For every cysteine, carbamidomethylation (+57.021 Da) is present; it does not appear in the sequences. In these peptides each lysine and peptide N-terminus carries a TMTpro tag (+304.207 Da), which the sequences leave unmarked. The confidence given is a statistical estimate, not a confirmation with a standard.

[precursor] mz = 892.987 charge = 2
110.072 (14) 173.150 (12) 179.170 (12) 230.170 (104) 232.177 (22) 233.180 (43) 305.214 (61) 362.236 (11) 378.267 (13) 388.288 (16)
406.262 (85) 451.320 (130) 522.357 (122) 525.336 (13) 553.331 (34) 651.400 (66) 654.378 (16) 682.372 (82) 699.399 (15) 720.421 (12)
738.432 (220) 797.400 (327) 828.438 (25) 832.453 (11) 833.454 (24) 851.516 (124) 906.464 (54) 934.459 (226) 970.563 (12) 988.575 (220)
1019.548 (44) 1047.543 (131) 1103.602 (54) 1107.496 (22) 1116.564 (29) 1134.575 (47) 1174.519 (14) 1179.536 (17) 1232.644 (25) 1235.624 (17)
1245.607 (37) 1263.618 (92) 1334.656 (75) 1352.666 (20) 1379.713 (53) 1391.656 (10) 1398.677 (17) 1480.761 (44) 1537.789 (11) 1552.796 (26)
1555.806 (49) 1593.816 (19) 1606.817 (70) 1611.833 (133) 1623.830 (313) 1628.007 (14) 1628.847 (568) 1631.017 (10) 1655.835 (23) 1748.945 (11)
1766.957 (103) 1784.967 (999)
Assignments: 451.32: y1 +K; 522.36: y2 +A; 651.40: y3 +E; 738.43: y4 +S; 851.52: y5 +L; 988.58: y6 +H; 1103.60: y7 +D; 1232.64: y8 +E; 1379.71: y9 +F; 406.26: b1 +T; 553.33: b2 +F; 682.37: b3 +E; 797.40: b4 +D; 934.46: b5 +H; 1047.54: b6 +L; 1134.58: b7 +S; 1263.62: b8 +E; 1334.66: b9 +A; 720.42: y4-H2O; 970.56: y6-H2O; 1116.56: b7-H2O; 1245.61: b8-H2O; 378.27: a1; 525.34: a2; 654.38: a3; 906.46: a5; 1019.55: a6; 1235.62: a8; 1784.97: p; 110.07: immonium H; 305.21: whole tag
Sequences that fit:
1. TFEDHLSEAK	99%
Molecular formula: C67[13C]14H127N15[15N]4O25 | Intensity explained: 66% | Bonds covered: 9 of 9 | Protein's organism: Python bivittatus | Neutral mass: 1783.959 Da

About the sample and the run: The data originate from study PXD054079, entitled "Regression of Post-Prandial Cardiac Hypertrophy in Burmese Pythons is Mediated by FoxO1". Taxonomy: Python bivittatus. Sample details: material: heart ventricle tissue; mixed: pooled feeding timepoints (TMT multiplex). Digestion protease: trypsin. The experiment used Q Exactive HF-X as its mass spectrometer. Charge deconvolution was applied to those fragments whose charge was readable.